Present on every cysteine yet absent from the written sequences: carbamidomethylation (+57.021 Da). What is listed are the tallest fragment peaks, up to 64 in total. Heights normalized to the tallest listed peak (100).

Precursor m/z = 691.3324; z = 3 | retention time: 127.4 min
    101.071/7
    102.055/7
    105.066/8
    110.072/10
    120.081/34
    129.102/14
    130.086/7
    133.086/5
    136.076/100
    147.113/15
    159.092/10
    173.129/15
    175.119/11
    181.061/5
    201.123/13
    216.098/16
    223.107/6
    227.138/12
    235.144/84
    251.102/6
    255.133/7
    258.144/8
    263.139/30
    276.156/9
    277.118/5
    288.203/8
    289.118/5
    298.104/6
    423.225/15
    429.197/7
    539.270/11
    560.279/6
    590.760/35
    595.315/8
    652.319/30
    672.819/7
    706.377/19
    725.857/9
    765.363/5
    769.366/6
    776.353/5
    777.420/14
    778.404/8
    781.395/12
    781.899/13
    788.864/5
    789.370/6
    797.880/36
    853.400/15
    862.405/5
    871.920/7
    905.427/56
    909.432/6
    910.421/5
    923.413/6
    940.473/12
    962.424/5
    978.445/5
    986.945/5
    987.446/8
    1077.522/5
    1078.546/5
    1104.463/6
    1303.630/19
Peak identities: 101.071 is immonium Q, 102.055 is immonium E, 110.072 is immonium H, 120.081 is immonium F, 129.102 is y1-18, 130.086 is y1-17, 136.076 is immonium Y, 147.113 is y1, 216.098 is internal-SQ, 223.107 is internal-YS-28, 235.144 is a2, 251.102 is internal-YS, 258.144 is y2-18, 263.139 is b2, 276.156 is y2, 277.118 is internal-FE, 423.225 is y3, 539.270 is y9^2, 652.319 is y11^2, 706.377 is y6, 725.857 is y12^2, 777.420 is y7, 789.370 is y14-17^2, 797.880 is y14^2, 853.400 is y15-17^2, 905.427 is y16^2, 940.473 is y8, 978.445 is y17-17^2, 986.945 is y17^2, 987.446 is y17^2 13C, 1303.630 is y11
Leading candidate: VYSQGSFPEHYAPSVFEK
Assignment confidence: very strong
Other candidates: none close
Precursor mass error: +3.2 ppm | Protein match: Rho-related GTP-binding protein RhoF (RHOF, Q9HBH0) | Protein positions: 38-55 | Taxon: Homo sapiens

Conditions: Sample species: Homo sapiens. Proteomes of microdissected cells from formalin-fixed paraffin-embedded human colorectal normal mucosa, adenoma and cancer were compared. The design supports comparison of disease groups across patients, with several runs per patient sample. Experimental condition: material: colorectal tissue, microdissected cells (FFPE); clinical group: cancer. Peptides were fragmented with HCD.